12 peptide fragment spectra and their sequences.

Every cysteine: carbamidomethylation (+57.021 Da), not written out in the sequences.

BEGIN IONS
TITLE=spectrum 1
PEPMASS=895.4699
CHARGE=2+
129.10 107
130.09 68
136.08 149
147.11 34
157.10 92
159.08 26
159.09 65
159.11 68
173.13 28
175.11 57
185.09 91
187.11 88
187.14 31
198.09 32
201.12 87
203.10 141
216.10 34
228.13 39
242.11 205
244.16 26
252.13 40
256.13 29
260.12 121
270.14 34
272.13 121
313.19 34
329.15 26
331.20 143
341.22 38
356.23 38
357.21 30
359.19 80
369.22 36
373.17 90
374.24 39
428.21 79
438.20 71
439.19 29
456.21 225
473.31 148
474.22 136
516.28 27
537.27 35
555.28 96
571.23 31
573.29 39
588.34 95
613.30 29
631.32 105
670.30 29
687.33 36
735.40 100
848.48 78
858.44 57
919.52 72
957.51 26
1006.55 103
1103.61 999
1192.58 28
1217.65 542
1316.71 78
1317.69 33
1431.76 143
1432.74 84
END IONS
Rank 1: TTGVDVNPSALFDVQVK
How sure: 0.99
Bonds covered: 14 of 16
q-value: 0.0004
Peak assignments: y(1)-H2O (129.10), y(1)-NH3 (130.09), y(1) (147.11), internal GV (157.10), internal TG (159.08), a(2) (175.11), b(2)-H2O (185.09), b(2) (203.10), internal VQ (228.13), b(3)-H2O (242.11), internal PSA (256.13), b(3) (260.12), internal GVD (272.13), internal DVN (329.15), a(4) (331.20), y(3)-H2O (356.23), y(3)-NH3 (357.21), b(4) (359.19), internal PSAL (369.22), internal TGVD (373.17), y(3) (374.24), internal VDVN (428.21), b(5)-H2O (456.21), y(4) (473.31), b(5) (474.22), internal PSALF (516.28), b(6)-H2O (555.28), b(6) (573.29), y(5) (588.34), b(7)-NH3 (670.30), b(7) (687.33), y(6) (735.40), y(7) (848.48), y(8) (919.52), y(9) (1006.55), y(10) (1103.61), y(11) (1217.65), y(12) (1316.71), y(13) (1431.76)

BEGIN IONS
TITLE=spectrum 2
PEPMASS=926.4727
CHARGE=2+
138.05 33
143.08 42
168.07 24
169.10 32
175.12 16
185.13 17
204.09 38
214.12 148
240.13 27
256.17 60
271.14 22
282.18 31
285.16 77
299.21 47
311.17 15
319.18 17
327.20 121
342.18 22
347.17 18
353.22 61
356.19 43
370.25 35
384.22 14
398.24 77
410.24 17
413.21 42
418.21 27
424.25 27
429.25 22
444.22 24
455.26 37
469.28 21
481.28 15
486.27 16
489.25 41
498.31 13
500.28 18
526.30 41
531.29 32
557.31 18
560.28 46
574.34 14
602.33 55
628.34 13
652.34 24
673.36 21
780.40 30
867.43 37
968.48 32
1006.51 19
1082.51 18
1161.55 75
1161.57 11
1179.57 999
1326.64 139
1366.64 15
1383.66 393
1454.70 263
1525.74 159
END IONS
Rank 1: AAALAAGFPNTSGAYSLNR
How sure: 0.99
Bonds covered: 13 of 18
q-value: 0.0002
Peak assignments: b(2) (143.08), y(1) (175.12), internal AL (185.13), b(3) (214.12), internal AAL (256.17), a(4) (299.21), b(4) (327.20), internal AAGF (347.17), a(5) (370.25), b(5) (398.24), b(6) (469.28), a(7) (498.31), b(7) (526.30), y(5) (652.34), b(8) (673.36), y(7) (780.40), y(8) (867.43), y(9) (968.48), y(10) (1082.51), y(11)-H2O (1161.57), y(11) (1179.57), y(12) (1326.64), y(13)-NH3 (1366.64), y(13) (1383.66), y(14) (1454.70), y(15) (1525.74)

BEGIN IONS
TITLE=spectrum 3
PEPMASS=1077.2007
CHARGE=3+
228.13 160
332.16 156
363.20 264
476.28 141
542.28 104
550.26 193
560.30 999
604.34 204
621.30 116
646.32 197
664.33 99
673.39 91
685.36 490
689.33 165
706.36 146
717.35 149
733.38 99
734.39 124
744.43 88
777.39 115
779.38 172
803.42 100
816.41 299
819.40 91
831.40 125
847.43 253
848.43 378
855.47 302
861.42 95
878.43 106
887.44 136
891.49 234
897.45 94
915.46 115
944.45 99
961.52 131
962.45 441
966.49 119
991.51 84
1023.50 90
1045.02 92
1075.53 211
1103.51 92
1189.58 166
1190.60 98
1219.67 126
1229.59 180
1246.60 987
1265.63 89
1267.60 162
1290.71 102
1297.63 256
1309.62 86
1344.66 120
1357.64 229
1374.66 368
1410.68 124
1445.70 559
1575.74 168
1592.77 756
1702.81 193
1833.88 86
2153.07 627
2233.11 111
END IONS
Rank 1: LNPYAFAALYGTNQIFAQGNLDNEGALSTR
How sure: 0.99
Bonds covered: 18 of 29
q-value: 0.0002
Peak assignments: b(2) (228.13), internal PYA (332.16), y(3) (363.20), y(4) (476.28), y(6) (604.34), internal PYAFAA (621.30), b(6)-NH3 (689.33), b(6) (706.36), y(7) (733.38), b(7) (777.39), b(8)-NH3 (831.40), y(8) (847.43), b(8) (848.43), y(9)-H2O (944.45), b(9) (961.52), y(9) (962.45), y(20)-NH3^2+ (1045.02), y(10) (1075.53), y(11) (1189.58), y(12)-NH3 (1229.59), y(12) (1246.60), b(12)-NH3 (1265.63), y(13)-NH3 (1357.64), y(13) (1374.66), y(14) (1445.70), y(15)-NH3 (1575.74), y(15) (1592.77), y(17) (1833.88)

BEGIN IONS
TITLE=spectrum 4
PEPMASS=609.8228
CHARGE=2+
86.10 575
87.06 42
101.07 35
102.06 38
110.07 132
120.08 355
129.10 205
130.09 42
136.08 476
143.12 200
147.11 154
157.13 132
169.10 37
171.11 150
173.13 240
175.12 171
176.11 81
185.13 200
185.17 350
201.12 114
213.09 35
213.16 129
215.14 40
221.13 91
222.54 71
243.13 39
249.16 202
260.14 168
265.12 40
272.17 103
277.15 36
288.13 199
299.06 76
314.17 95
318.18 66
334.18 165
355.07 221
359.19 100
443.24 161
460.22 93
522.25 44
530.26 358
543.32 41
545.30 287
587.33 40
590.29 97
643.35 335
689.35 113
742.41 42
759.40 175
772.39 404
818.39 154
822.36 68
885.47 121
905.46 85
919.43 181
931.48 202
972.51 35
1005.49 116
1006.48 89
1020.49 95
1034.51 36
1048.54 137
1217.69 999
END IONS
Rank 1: IAEYVLPDGNK
How sure: 0.99
Bonds covered: 7 of 10
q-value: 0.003
Peak assignments: L/I immonium (86.10), N immonium (87.06), E immonium (102.06), y(1)-H2O (129.10), y(1)-NH3 (130.09), Y immonium (136.08), y(1) (147.11), a(2) (157.13), b(2) (185.13), b(3) (314.17), y(3) (318.18), y(5) (530.26), y(6) (643.35), y(7) (742.41), y(8) (905.46), y(9) (1034.51)

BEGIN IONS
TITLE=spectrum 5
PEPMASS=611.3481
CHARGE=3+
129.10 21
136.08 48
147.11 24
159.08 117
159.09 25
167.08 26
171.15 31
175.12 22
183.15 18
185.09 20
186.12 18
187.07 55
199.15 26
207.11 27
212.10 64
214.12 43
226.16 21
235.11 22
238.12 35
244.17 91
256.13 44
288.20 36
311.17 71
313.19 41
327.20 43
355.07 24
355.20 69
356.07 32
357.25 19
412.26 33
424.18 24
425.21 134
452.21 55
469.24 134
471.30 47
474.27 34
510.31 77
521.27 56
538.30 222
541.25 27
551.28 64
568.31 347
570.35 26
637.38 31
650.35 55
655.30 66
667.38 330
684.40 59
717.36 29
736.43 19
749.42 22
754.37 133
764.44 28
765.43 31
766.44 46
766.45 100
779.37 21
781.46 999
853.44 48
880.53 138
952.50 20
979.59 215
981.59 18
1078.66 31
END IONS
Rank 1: DAPSAVNVVVVPNVNLPK
How sure: 0.99
Bonds covered: 11 of 17
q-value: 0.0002
Peak assignments: y(1)-H2O (129.10), y(1) (147.11), a(2) (159.08), internal PS-H2O (167.08), internal VV-CO (171.15), internal PS (185.09), internal VN-CO (186.12), b(2) (187.07), internal VV (199.15), internal PN (212.10), internal VN (214.12), y(2)-H2O (226.16), y(2) (244.17), a(3) (256.13), internal VPN (311.17), internal VNV (313.19), internal VNL (327.20), internal PSAV (355.20), y(3) (357.25), internal VNVV (412.26), b(5)-H2O (424.18), internal PNVN (425.21), internal PSAVN (469.24), y(4) (471.30), internal PNVNL (538.30), internal PSAVNV (568.31), b(7) (655.30), y(6)-NH3 (667.38), y(6) (684.40), b(8) (754.37), y(7)-NH3 (764.44), y(15)-NH3^2+ (766.44), y(7) (781.46), b(9) (853.44), y(8) (880.53), b(10) (952.50), y(9) (979.59), y(10) (1078.66)

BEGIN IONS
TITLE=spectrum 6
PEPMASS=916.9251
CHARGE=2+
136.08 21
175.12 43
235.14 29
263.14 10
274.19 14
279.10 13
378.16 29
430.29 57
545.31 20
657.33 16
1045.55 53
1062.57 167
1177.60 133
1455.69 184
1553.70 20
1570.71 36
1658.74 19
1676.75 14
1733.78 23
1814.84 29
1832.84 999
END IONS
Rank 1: VYDYDDQFIEDVRR
How sure: 0.99
Bonds covered: 8 of 13
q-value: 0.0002
Peak assignments: Y immonium (136.08), y(1) (175.12), a(2) (235.14), b(2) (263.14), internal YD (279.10), b(3) (378.16), y(3) (430.29), y(4) (545.31), y(5)-NH3 (657.33), y(8)-NH3 (1045.55), y(8) (1062.57), y(9) (1177.60), y(11) (1455.69), y(12)-NH3 (1553.70), y(12) (1570.71), b(13) (1658.74), y(13) (1733.78), prec (1832.84)

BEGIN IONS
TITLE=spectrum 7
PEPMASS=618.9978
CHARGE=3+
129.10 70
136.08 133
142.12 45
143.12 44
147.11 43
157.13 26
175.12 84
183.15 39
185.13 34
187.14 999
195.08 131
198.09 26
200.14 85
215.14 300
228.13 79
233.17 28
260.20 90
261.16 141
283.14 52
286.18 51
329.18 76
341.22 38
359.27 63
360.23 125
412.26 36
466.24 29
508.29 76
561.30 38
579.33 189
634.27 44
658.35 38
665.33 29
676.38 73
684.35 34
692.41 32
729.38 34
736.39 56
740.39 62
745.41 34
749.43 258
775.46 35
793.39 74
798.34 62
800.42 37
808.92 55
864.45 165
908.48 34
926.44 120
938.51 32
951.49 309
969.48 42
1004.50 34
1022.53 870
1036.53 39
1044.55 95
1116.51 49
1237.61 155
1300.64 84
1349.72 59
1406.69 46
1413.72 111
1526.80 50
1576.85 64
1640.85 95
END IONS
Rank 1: TINILAIDHAGAGINM[Oxidation]SK
How sure: 0.90
Bonds covered: 8 of 17
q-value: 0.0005
Peak assignments: y(1)-H2O (129.10), y(1) (147.11), a(2) (187.14), b(2) (215.14), b(3) (329.18), internal INI (341.22), internal NILA (412.26), y(6) (665.33), b(15)-NH3^2+ (729.38), y(8) (793.39), y(11) (1116.51), y(13) (1300.64), y(14)-CH4SO (1349.72), y(14) (1413.72), y(15) (1526.80), y(16)-CH4SO (1576.85), y(16) (1640.85)

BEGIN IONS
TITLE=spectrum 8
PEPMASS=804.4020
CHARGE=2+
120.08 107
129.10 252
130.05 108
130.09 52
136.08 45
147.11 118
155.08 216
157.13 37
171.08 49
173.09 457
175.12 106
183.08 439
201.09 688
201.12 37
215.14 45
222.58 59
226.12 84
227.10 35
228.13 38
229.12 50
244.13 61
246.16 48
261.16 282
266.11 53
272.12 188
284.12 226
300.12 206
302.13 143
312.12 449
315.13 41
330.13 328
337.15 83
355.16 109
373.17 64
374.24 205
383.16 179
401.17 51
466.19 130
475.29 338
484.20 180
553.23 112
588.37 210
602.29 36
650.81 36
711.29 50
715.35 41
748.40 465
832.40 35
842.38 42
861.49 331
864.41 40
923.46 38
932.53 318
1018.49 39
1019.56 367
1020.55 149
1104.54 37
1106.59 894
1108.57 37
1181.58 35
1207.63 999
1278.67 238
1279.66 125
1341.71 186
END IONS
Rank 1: EAEATSSALCLTLNK
How sure: 0.99
Bonds covered: 13 of 14
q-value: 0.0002
Peak assignments: y(1)-H2O (129.10), y(1)-NH3 (130.09), y(1) (147.11), a(2) (173.09), b(2)-H2O (183.08), b(2) (201.09), internal LT (215.14), internal LN (228.13), y(2)-NH3 (244.13), y(2) (261.16), internal AEA (272.12), a(3) (302.13), b(3)-H2O (312.12), b(3) (330.13), a(4) (373.17), y(3) (374.24), b(4)-H2O (383.16), b(4) (401.17), y(4) (475.29), b(5)-H2O (484.20), y(5) (588.37), y(6) (748.40), b(9)-H2O (842.38), y(7) (861.49), y(8) (932.53), y(9) (1019.56), y(10) (1106.59), y(11) (1207.63), y(12) (1278.67)

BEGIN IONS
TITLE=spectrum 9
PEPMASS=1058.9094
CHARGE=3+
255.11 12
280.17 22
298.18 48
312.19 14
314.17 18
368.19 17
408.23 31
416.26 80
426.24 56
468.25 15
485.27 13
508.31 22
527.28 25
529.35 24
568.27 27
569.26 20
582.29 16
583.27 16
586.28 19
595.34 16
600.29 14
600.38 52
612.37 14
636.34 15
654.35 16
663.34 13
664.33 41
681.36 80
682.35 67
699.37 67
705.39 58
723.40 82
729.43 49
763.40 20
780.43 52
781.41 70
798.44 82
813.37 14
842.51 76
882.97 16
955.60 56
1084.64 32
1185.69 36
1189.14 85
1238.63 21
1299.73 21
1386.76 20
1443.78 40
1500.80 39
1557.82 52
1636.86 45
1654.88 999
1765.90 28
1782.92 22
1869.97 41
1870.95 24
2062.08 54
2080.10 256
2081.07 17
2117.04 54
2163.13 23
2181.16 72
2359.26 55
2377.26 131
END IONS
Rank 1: DVVNGTLVPVTPLSQPGGGSNTEILEAIGAIR
How sure: 0.99
Bonds covered: 22 of 31
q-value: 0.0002
Peak assignments: internal PVT-H2O (280.17), internal PVT (298.18), internal TPL (312.19), b(3) (314.17), y(4) (416.26), internal PLSQ (426.24), internal PVTPL (508.31), y(5) (529.35), b(6)-H2O (568.27), b(6)-NH3 (569.26), b(6) (586.28), internal PVTPLS (595.34), y(6) (600.38), b(7)-H2O (681.36), b(7)-NH3 (682.35), b(7) (699.37), y(7) (729.43), b(8)-H2O (780.43), b(8)-NH3 (781.41), b(8) (798.44), y(8) (842.51), y(18)-H2O^2+ (882.97), y(9) (955.60), y(10) (1084.64), y(11) (1185.69), y(24)^2+ (1189.14), y(12) (1299.73), y(13) (1386.76), y(14) (1443.78), y(15) (1500.80), y(16) (1557.82), y(17)-H2O (1636.86), y(17) (1654.88), y(18)-NH3 (1765.90), y(18) (1782.92), y(19) (1869.97), y(21)-H2O (2062.08), y(21) (2080.10), y(22)-H2O (2163.13), y(22) (2181.16), y(24)-H2O (2359.26), y(24) (2377.26)

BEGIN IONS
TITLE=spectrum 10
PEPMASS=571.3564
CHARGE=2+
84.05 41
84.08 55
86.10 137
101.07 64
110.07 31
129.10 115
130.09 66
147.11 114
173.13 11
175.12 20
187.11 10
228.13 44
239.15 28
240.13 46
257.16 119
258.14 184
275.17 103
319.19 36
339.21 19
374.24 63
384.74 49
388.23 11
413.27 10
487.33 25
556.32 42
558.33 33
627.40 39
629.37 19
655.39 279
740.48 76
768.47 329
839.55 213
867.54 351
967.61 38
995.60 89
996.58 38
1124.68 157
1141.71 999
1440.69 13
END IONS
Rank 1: RGIAGTVLVQK
How sure: 0.99
Bonds covered: 5 of 10
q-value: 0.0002
Peak assignments: Q-NH3 immonium (84.05), K-NH3 immonium (84.08), L/I immonium (86.10), Q immonium (101.07), y(1)-H2O (129.10), y(1)-NH3 (130.09), y(1) (147.11), internal VQ (228.13), y(2)-H2O (257.16), y(2)-NH3 (258.14), y(2) (275.17), b(7)-H2O^2+ (319.19), y(3) (374.24), b(8)^2+ (384.74), y(4) (487.33), b(6) (556.32), a(7) (627.40), b(7) (655.39), a(8) (740.48), b(8) (768.47), a(9) (839.55), b(9) (867.54), a(10) (967.61), b(10) (995.60), prec (1141.71)

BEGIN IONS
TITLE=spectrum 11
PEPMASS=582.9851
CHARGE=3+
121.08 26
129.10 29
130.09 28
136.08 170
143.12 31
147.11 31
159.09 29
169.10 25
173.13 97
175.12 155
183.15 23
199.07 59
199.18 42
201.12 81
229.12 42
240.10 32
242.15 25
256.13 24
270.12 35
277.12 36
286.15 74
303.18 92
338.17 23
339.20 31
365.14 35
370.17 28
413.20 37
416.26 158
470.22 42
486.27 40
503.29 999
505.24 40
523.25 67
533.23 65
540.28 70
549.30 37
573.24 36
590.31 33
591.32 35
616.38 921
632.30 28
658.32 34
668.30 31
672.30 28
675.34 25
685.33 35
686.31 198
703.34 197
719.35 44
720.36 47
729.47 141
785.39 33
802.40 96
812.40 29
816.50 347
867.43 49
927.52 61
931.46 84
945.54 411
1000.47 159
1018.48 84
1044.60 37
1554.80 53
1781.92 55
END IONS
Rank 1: LGPASNYVESLISIQR
How sure: 0.99
Bonds covered: 11 of 15
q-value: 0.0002
Peak assignments: Y immonium (136.08), a(2) (143.12), internal PA (169.10), internal SL-CO (173.13), y(1) (175.12), internal SL (201.12), internal VE (229.12), internal IQ (242.15), internal PAS (256.13), y(2)-NH3 (286.15), y(2) (303.18), b(4) (339.20), internal SNY (365.14), internal PASN (370.17), y(3) (416.26), y(4)-NH3 (486.27), y(4) (503.29), b(6)-NH3 (523.25), internal PASNY (533.23), b(6) (540.28), y(5) (616.38), internal PASNYV (632.30), a(7) (675.34), b(7)-H2O (685.33), b(7)-NH3 (686.31), b(7) (703.34), y(6) (729.47), b(8)-NH3 (785.39), b(8) (802.40), y(7) (816.50), y(8)-H2O (927.52), b(9) (931.46), y(8) (945.54), b(10)-H2O (1000.47), b(10) (1018.48), y(9) (1044.60), b(15)-H2O (1554.80)

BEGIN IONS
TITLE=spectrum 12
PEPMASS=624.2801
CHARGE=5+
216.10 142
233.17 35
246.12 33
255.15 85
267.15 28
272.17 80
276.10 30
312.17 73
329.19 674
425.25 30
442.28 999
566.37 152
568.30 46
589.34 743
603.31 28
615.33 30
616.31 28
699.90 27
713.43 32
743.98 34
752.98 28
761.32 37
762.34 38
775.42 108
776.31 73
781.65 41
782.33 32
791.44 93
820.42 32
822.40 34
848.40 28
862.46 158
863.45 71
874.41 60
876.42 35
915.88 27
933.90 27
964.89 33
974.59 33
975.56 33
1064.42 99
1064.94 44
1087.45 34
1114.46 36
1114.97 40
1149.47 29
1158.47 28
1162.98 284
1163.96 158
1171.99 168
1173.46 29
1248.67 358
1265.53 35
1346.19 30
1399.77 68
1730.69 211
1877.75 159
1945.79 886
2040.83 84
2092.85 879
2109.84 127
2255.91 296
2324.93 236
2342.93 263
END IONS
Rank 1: SQDEEQVRDHYDRGDDFYSWFLGPR
How sure: 0.90
Bonds covered: 11 of 24
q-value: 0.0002
Peak assignments: b(2) (216.10), y(2)-NH3 (255.15), y(2) (272.17), y(3)-NH3 (312.17), y(3) (329.19), y(4)-NH3 (425.25), y(4) (442.28), y(5) (589.34), y(6) (775.42), b(19)^3+ (781.65), y(7) (862.46), b(15)^2+ (915.88), b(16)-NH3^2+ (964.89), b(9) (1087.45), b(19)-H2O^2+ (1162.98), b(19)^2+ (1171.99), b(16) (1945.79), b(17) (2092.85), b(18) (2255.91), b(19)-H2O (2324.93), b(19) (2342.93)

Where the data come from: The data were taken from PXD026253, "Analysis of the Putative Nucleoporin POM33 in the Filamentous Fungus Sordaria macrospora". Organism: Sordaria macrospora. The study asks which proteins interact with the putative nucleoporin POM33 in Sordaria macrospora, and whether it anchors the STRIPAK complex. TagRFP-T pulldowns from a POM33-TagRFP-T complemented deletion strain were compared with a free TagRFP-T control strain, with three biological replicates in two independent experiments, followed by label-free quantification. Mycelium grown 3 d in liquid BMM; anti-TagRFP-T immunoprecipitation on Protein G Dynabeads; SDS-PAGE, lanes cut into 4 pieces, tryptic in-gel digestion, C18 StageTips; nanoLC C18 94 min gradient, Q Exactive HF, top10 HCD DDA; MaxQuant LFQ. Enzyme: trypsin. Measured on Q Exactive HF. Charge deconvolution was applied to those fragments whose charge was readable.